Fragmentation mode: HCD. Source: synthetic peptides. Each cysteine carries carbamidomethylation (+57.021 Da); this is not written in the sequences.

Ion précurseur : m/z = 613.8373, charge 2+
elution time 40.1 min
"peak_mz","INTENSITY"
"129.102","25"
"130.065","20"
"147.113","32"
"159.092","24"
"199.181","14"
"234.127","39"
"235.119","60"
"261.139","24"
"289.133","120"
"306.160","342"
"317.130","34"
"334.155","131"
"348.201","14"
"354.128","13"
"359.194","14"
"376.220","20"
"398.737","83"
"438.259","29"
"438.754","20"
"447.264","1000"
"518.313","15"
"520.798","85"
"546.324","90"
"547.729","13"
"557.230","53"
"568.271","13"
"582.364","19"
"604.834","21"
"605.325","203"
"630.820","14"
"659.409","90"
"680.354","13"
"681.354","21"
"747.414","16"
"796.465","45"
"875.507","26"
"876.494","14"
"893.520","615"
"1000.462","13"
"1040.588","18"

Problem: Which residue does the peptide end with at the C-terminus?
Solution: It is lysine (K).

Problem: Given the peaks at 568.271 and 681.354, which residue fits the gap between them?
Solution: With a residue mass of 113.084, leucine or isoleucine (L/I) matches the gap of 113.083.

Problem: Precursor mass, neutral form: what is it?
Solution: Evaluating 2 × (m/z − 1.00728) gives 1225.660 Da.

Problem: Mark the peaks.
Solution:
y1-H2O 129.102
y1 147.113
imm W 159.092
internal PH 235.119
a2 306.160
b2 334.155
internal PHI 348.201
y3-NH3 359.194
y3 376.220
y7++ 398.737
y8-H2O++ 438.259
y8-NH3++ 438.754
y8++ 447.264
y9++ 520.798
y5 546.324
b4 568.271
p-H2O++ 604.834
p-NH3++ 605.325
y6 659.409
b5 681.354
y7 796.465
y8-H2O 875.507
y8-NH3 876.494
y8 893.520
y9 1040.588

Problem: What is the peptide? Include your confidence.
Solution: WFPHIGLTQK
Match confidence: very strong, 99%
Not ruled out: nothing close

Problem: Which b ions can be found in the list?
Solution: b2, b4 and b5.

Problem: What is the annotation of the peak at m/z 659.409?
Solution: The signal at m/z 659.409 corresponds to y6, namely the last 6 residues (IGLTQK), charge 1+.

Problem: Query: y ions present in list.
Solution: y1, y3, y5, y6, y7, y8 and y9.